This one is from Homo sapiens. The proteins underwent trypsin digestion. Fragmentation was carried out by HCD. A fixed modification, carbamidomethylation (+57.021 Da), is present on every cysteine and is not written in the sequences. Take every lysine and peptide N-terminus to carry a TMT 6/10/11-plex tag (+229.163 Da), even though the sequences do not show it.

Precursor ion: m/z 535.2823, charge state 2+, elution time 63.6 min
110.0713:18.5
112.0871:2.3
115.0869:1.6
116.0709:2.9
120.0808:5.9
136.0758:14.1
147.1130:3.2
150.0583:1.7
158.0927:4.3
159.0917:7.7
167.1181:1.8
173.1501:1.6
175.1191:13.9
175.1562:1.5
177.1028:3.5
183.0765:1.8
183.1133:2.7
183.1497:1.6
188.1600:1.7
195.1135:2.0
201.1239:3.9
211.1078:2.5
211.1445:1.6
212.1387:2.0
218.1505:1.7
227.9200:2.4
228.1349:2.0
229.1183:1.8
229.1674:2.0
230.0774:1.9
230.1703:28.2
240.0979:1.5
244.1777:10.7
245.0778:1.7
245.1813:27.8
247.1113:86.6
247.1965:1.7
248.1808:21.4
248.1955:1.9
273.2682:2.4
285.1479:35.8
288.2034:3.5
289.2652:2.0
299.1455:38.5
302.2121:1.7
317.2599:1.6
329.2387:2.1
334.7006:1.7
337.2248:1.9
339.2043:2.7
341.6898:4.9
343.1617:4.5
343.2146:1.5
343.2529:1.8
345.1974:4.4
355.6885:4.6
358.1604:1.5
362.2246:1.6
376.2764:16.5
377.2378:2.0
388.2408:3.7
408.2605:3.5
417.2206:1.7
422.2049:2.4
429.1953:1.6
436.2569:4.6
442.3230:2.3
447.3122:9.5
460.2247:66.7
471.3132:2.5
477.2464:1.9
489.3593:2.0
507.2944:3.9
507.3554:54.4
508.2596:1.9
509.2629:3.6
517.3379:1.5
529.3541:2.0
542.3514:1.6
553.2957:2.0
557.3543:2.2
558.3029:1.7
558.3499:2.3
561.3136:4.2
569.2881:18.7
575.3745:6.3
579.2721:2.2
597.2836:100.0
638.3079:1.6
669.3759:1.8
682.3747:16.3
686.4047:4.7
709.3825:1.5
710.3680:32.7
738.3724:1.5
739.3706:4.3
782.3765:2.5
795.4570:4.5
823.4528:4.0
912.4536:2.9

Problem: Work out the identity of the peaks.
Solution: 150.0583 is y1, 247.1113 is y2, 345.1974 is b1, 460.2247 is b2, 597.2836 is b3, 710.3680 is b4, 355.6885 is b4++, 823.4528 is b5, 579.2721 is b3-H2O, 569.2881 is a3, 682.3747 is a4, 795.4570 is a5, 183.1497 is internal LP-CO, 211.1445 is internal LP, 110.0713 is immonium H, 230.1703 is cleaved tag

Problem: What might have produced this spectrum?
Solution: DDHLLPM
Confidence in the match: highly likely, 95%

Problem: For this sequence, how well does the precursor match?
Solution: The computed m/z is 535.2811; the error is therefore +2.2 ppm.

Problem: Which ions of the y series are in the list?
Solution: y1 and y2.